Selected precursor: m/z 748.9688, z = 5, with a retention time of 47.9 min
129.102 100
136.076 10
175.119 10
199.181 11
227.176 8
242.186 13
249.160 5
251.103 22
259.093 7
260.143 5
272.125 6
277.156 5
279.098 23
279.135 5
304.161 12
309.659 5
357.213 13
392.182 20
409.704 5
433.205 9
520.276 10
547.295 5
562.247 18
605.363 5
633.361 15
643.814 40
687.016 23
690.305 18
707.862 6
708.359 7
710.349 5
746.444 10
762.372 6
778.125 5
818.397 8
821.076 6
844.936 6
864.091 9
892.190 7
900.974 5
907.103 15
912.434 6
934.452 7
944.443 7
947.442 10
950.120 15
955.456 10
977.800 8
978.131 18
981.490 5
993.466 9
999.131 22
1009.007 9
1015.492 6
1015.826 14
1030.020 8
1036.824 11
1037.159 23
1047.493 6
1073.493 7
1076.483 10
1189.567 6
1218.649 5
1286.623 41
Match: IKDYLLM(ox)EEEFIRNQEQMKPLEEKQEEER [low, 50%] or IKDYLLMEEEFIRNQEQM(ox)KPLEEKQEEER [low, 45%]
The site of the modification is ambiguous.
Protein match: 26S proteasome regulatory subunit 4 (PSMC1, P62191); Residues: 68-96
Marked peaks for the first candidate: 136.076 immonium Y | 175.119 y1 | 199.181 LL-CO internal | 227.176 LL internal | 242.186 b2 | 249.160 YL-CO internal | 251.103 DY-CO internal | 259.093 EE internal | 260.143 MK internal | 277.156 YL internal | 279.098 DY internal | 304.161 y2 | 357.213 b3 | 392.182 DYL internal | 409.704 y6²⁺ | 433.205 y3 | 520.276 b4 | 562.247 y4 | 605.363 a5 | 633.361 b5 | 643.814 y10²⁺ | 690.305 y5 | 707.862 y11²⁺ | 708.359 y11²⁺ 13C | 746.444 b6 | 762.372 b12-NH3²⁺ | 818.397 y6 | 821.076 y19³⁺ | 864.091 y20³⁺ | 907.103 y21³⁺ | 947.442 y7 | 950.120 y22³⁺ | 999.131 y23³⁺ | 1036.824 y24³⁺ | 1037.159 y24³⁺ 13C | 1076.483 y8 | 1189.567 y9 | 1286.623 y10

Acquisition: The sample originates from Homo sapiens. Conditions of this sample: clinical group: histologically normal; time: fetal; material: testis; extract: basic reversed-phase peptide fractionation; method: basic reversed-phase fractionation, LTQ Orbitrap Elite; fraction: 05. Protease used: trypsin. Fragmentation used: HCD.